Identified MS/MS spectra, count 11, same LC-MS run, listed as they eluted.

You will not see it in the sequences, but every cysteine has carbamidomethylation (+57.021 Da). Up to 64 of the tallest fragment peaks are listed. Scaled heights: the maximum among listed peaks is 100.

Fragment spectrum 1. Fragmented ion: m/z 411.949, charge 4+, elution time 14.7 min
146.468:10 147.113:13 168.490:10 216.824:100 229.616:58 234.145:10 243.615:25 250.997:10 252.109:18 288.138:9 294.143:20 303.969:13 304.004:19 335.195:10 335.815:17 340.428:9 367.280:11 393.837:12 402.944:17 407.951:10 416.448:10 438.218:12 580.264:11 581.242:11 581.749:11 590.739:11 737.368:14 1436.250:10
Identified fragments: y1 +K = 147.113, y2 +S = 234.145, y3 +T = 335.195, y7 = 737.368, b2 +HN = 252.109, b4^2 +PH = 243.615, b11-NH3^2 = 590.739
Call: HNPHSPTHDSSITSK
Confidence: probable, 90%
Chemical formula: C68H105N23O25
Observed mass: 1643.767 Da

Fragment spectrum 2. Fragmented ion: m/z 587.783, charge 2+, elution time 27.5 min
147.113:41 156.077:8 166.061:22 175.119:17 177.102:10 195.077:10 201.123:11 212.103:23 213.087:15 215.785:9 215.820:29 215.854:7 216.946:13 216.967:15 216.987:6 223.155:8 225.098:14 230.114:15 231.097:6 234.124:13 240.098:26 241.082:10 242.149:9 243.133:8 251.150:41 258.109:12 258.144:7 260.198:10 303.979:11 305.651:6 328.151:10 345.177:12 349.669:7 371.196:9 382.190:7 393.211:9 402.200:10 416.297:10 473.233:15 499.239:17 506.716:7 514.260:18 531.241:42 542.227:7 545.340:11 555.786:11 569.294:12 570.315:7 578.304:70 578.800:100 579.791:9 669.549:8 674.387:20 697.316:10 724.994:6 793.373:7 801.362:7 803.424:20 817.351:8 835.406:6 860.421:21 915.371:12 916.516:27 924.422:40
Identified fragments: y1 +K = 147.113, y2 +L = 260.198, y6 = 793.373, y7 +M = 924.422, y8^2 +H = 531.241, b2 +IH = 251.150, b3 +M = 382.190, b7 = 915.371, y7-CH4SO = 860.421, y8-CH4SO^2 = 499.239, a2 = 223.155, precursor-CH4SO^2 = 555.786
Call: IHMQEM(+15.99)ELK
Confidence: secure, 99%
Chemical formula: C49H83N13O16S2
Observed mass: 1173.551 Da

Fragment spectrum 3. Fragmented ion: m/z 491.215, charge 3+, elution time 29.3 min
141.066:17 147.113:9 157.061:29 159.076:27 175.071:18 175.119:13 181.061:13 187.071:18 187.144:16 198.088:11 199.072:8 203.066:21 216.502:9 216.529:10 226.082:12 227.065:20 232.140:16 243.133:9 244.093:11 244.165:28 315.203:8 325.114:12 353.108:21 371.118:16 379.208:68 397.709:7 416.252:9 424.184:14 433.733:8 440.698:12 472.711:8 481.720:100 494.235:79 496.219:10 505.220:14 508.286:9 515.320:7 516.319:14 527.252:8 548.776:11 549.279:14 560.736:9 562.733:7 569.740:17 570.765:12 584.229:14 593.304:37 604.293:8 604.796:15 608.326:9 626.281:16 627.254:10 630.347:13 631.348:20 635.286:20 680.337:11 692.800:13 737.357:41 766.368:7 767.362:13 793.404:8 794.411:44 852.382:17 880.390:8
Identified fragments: y9^2 = 570.765, y10^2 +E = 635.286, y11^2 +D = 692.800, b2 +SD = 203.066, y2-H2O = 243.133, y10-H2O^2 = 626.281, a2 = 175.071
Call: SDEDQDRVHEEL
Confidence: probable, 90%
Chemical formula: C58H90N18O27
Observed mass: 1470.623 Da
Looks chimeric with: QDGSVDFGR [z=2] - y1 = 175.119, y2 = 232.140, b2 = 244.093, y3 = 379.208, y4 = 494.235, y5 = 593.304, y6 = 680.337, y7 = 737.357, y8 = 852.382

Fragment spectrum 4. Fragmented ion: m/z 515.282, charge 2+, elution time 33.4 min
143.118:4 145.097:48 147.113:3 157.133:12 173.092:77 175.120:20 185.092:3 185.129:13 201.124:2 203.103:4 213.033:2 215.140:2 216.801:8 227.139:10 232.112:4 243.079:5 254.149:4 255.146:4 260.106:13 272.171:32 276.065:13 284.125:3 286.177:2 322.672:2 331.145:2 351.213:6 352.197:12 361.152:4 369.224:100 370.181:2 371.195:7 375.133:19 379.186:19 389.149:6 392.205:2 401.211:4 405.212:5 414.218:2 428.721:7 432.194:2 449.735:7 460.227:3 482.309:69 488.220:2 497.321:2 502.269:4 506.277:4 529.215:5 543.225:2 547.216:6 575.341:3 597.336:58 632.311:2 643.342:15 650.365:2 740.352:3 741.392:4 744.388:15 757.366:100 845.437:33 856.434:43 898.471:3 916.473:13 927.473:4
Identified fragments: y1 +R = 175.120, y2 +P = 272.171, y3 +E = 401.211, y5 +EI = 643.342, y6 +T = 744.388, y7 +T = 845.437, y8 +A = 916.473, b2 +IA = 185.129, b3 +T = 286.177, y2-NH3 = 255.146, y7-H2O^2 = 414.218, y8-H2O = 898.471, y8-H2O^2 = 449.735, a2 = 157.133, precursor-H2O^2 = 506.277
Call: IATTEIEPR
Confidence: secure, 99%
Chemical formula: C44H76N12O16
Observed mass: 1028.549 Da
Looks chimeric with: TAVCDIPPR [z=2] - b2 = 173.092, y3 = 369.224, b4 = 432.194, y4 = 482.309, b5 = 547.216, y5 = 597.336, y6 = 757.366, y7 = 856.434, y8 = 927.473

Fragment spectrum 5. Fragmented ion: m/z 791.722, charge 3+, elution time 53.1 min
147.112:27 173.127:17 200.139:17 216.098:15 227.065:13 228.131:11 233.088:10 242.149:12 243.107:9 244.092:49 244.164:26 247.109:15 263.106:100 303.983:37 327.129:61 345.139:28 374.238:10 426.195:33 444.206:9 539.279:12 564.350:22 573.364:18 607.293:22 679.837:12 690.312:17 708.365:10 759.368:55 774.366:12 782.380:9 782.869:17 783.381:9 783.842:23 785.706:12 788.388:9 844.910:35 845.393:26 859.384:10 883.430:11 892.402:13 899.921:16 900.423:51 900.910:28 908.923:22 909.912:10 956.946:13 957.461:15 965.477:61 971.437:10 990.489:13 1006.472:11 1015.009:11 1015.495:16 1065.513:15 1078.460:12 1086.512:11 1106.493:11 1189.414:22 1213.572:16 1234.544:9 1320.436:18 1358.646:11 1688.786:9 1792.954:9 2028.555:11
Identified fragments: y1 +K = 147.112, y3 +NL = 374.238, y5 +AK = 573.364, y12 = 1358.646, y12^2 = 679.837, y15 +NTD = 1688.786, y15^2 = 844.910, y16^2 +Q = 908.923, y17^2 +I = 965.477, y18^2 +V = 1015.009, y19^2 +T = 1065.513, b2 +DQ = 244.092, b3 +T = 345.139, b4 +V = 444.206, y16-H2O^2 = 899.921, y16-NH3^2 = 900.423, y17-NH3^2 = 956.946, y18-NH3^2 = 1006.472, b2-NH3 = 227.065, b3-H2O = 327.129, b4-H2O = 426.195, b5-H2O = 539.279, b7-NH3 = 782.380, b8-NH3 = 883.430, a2 = 216.098, precursor-H2O^3 = 785.706, int AK = 200.139, int NL = 228.131, int IQ = 242.149, int QN = 243.107, b7-NH3+i = 783.381
Call: DQTVIQNTDGNNNEAWAKNLK
Confidence: probable, 90%
Chemical formula: C99H157N31O37
Observed mass: 2372.144 Da

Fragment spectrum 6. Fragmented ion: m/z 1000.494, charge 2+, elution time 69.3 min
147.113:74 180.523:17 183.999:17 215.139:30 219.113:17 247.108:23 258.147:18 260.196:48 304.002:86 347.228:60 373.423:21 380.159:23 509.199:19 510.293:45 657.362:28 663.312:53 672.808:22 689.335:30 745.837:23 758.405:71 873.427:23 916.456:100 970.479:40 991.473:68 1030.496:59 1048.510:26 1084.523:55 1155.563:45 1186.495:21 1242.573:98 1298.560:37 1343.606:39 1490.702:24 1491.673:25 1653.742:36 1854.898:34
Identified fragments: y1 +K = 147.113, y2 +L = 260.196, y3 +S = 347.228, y4 +Y = 510.293, y5 +F = 657.362, y6 +T = 758.405, y7 +D = 873.427, y8 +P = 970.479, y9 +N = 1084.523, b2 +IT = 215.139, b8 = 916.456, b9 +N = 1030.496, b11 +PD = 1242.573, b12 +T = 1343.606, b13 +F = 1490.702, b13^2 = 745.837, b14 +Y = 1653.742, b12-H2O^2 = 663.312, precursor-H2O^2 = 991.473
Call: ITEVARMDNPDTFYSLK
Confidence: secure, 99%
Chemical formula: C88H138N22O29S
Observed mass: 1998.973 Da

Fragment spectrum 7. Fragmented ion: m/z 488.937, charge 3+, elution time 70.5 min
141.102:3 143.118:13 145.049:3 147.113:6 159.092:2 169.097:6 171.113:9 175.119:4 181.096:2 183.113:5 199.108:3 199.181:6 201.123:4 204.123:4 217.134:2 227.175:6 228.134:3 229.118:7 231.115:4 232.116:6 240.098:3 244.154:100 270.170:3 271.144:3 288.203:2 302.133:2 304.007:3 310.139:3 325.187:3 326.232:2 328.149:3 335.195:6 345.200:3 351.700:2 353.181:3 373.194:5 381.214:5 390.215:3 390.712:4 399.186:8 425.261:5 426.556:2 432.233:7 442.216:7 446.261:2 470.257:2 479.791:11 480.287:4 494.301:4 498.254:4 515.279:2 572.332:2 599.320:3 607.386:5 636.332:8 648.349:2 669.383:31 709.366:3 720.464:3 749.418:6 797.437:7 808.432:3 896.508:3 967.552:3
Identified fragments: y1 +R = 175.119, y2 +L = 288.203, y3 +H = 425.261, y4 +F = 572.332, y5 +P = 669.383, y5^2 = 335.195, y6 +Q = 797.437, y7 +V = 896.508, y8 +A = 967.552, y10^2 +TE = 599.320, y11^3 +P = 432.233, b2 +GL = 171.113, b5 +PTE = 498.254, y6-NH3^2 = 390.712, a2 = 143.118, a5 = 470.257, int TEA = 302.133, int PTE-H2O = 310.139, int VQP = 325.187, int PTE = 328.149, int PTEA = 399.186
Call: GLPTEAVQPFHLR
Confidence: secure, 99%
Chemical formula: C67H105N19O18
Observed mass: 1463.789 Da

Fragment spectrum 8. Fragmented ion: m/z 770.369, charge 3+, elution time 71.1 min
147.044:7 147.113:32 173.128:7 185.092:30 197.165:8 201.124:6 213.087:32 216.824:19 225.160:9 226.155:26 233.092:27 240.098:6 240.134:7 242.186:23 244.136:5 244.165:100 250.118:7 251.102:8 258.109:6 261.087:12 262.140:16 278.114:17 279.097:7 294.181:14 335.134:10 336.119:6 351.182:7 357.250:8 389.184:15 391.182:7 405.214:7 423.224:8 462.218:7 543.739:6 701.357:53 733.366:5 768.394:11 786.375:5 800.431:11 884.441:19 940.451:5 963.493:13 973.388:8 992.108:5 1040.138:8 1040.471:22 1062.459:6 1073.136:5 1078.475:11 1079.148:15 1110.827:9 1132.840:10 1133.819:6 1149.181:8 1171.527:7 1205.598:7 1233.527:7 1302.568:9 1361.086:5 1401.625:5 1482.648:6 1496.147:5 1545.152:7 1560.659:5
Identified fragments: y6 = 701.357, y6^2 = 351.182, y7 +V = 800.431, y8 +Y = 963.493, y10 +EI = 1205.598, b12 = 1233.527, b10-H2O = 973.388
Call: QNSATESADSIEIYVPEAQTR
Confidence: probable, 90%
Chemical formula: C96H153N27O39
Observed mass: 2308.085 Da

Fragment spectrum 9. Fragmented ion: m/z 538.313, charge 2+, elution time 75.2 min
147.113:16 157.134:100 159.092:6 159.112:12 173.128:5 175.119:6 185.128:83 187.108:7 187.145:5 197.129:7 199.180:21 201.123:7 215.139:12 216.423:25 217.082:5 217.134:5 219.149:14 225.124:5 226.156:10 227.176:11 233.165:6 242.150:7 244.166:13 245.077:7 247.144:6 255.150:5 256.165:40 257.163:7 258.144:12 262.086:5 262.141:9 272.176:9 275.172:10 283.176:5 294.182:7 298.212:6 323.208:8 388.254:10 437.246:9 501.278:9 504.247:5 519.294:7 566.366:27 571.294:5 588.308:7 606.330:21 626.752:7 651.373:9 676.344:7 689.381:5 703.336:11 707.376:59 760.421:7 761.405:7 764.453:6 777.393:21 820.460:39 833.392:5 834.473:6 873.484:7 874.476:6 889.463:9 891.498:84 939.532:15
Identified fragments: y1 +K = 147.113, y2 +Q = 275.172, y3 +L = 388.254, y4 +M = 519.294, y5 +S = 606.330, y6 +T = 707.376, y7 +L = 820.460, y8 +A = 891.498, b2 +AL = 185.128, b3 +A = 256.165, y2-H2O = 257.163, y2-NH3 = 258.144, y8-H2O = 873.484, y8-NH3 = 874.476, y8-H2O^2 = 437.246, a2 = 157.134, int LT-CO = 187.145, int LT-H2O = 197.129, int LT = 215.139, int LQ = 242.150, int LAL = 298.212
Call: ALALTSMLQK
Confidence: secure, 99%
Chemical formula: C47H86N12O14S
Observed mass: 1074.611 Da

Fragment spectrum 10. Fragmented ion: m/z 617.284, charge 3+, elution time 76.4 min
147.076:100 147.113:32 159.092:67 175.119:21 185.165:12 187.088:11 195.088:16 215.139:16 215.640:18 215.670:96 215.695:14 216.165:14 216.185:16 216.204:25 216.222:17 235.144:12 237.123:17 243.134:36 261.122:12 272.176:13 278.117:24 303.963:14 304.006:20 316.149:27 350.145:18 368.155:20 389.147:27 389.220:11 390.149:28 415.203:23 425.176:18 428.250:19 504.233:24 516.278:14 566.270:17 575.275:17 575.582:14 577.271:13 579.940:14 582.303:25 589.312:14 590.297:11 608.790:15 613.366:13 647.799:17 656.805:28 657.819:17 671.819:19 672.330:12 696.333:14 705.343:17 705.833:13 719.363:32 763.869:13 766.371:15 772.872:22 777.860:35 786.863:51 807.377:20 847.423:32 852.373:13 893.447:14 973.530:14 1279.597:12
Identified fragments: y1 +Q = 147.076, y2 +M = 278.117, b3 +ETH = 368.155, b4 +G = 425.176, b10^2 = 575.275, b11^2 +Y = 656.805, b13^2 +PY = 786.863, b3-H2O = 350.145, b10-H2O^2 = 566.270, b11-H2O^2 = 647.799, b12-H2O^2 = 696.333, b13-H2O^2 = 777.860, imm W = 159.092
Call: ETHGPLGDWRYPYMQ
Confidence: secure, 99%
Chemical formula: C84H116N22O24S
Observed mass: 1848.830 Da

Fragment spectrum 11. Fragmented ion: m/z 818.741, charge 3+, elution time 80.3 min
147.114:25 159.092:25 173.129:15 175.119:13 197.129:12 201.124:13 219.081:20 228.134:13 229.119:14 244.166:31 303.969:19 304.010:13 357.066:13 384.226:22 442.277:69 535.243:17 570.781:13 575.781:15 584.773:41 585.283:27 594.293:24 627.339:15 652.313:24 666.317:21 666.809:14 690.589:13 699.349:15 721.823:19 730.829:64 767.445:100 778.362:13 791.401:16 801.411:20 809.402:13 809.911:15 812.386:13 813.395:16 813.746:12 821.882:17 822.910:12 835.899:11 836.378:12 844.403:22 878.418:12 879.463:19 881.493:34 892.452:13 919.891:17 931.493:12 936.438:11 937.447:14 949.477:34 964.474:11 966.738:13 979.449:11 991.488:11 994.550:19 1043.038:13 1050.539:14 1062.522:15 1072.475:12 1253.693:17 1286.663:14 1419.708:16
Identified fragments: y1 +R = 175.119, y4 +PLG = 442.277, y7 +PLD = 767.445, y7^2 = 384.226, y8 +N = 881.493, y9 +L = 994.550, y11 +YE = 1286.663, b9^2 = 535.243, b10^2 +V = 584.773, b11^2 +Y = 666.317, b12^2 +E = 730.829, b14^2 +LN = 844.403, b16^2 +PL = 949.477, y14-NH3^2 = 822.910, b12-H2O^2 = 721.823, b13-H2O^2 = 778.362, int LD-CO = 201.124, int LN = 228.134, int LD = 229.119
Call: EGALHREEM(+15.99)VYELNPLDPLGR
Confidence: probable, 90%
Chemical formula: C106H168N30O35S
Observed mass: 2453.201 Da

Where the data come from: Organism of origin: Bos taurus. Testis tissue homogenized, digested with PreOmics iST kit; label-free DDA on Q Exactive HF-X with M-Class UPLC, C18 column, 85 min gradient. Recorded for this sample: material: testes parenchyma. The enzyme used for digestion was trypsin. The method of fragmentation was HCD.